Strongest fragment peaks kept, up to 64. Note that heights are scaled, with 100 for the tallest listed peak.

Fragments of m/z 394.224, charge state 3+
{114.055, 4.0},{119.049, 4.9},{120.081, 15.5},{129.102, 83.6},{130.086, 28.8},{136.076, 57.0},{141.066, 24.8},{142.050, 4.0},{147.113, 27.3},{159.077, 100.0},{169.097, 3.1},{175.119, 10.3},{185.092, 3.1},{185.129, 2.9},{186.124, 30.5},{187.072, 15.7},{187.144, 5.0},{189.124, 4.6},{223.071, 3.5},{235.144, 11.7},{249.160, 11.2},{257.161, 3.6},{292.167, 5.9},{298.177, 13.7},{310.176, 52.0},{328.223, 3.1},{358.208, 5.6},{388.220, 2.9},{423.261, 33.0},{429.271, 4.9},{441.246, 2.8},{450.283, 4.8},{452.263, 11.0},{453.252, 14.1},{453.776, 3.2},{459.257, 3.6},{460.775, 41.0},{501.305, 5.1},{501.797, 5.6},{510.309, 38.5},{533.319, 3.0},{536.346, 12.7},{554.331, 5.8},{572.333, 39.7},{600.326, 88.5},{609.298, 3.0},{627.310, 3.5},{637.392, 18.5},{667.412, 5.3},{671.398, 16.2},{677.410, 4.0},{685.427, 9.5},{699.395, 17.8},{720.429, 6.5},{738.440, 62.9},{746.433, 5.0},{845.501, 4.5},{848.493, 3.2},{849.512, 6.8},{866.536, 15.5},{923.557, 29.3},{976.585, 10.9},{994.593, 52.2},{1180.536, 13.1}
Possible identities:
* DAAGKTTILYK [secure, 99%]
Matched intensity: 59% | Backbone bonds with an ion: 10 of 10 | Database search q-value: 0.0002 | Observed mass: 1179.650 Da
Annotation: 159.077 is a2, 129.102 is y1-H2O, 738.440 is y6, 136.076 is immonium Y, 994.593 is y9, 310.176 is y2, 423.261 is y3, 186.124 is internal GK, 923.557 is y8, 130.086 is y1-NH3, 147.113 is y1, 637.392 is y5, 187.072 is b2, 866.536 is y7, 536.346 is y4, 976.585 is y9-H2O, 849.512 is y7-NH3, 720.429 is y6-H2O, 292.167 is y2-H2O, 358.208 is internal AGKT, 429.271 is internal TTIL, 257.161 is internal AGK, 627.310 is b7-H2O, 328.223 is internal TIL, 533.319 is y10²⁺, 388.220 is precursor-H2O³⁺

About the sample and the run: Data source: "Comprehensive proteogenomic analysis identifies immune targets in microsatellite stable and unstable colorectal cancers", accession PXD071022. Species sampled: Homo sapiens. Recorded for this sample: material: primary tumor tissue (colon); clinical group: colorectal adenocarcinoma; extract: HLA class I peptides (W6/32 immunoprecipitation). The experiment did not involve protease digestion of the sample. The mass spectrometer was Orbitrap Ascend.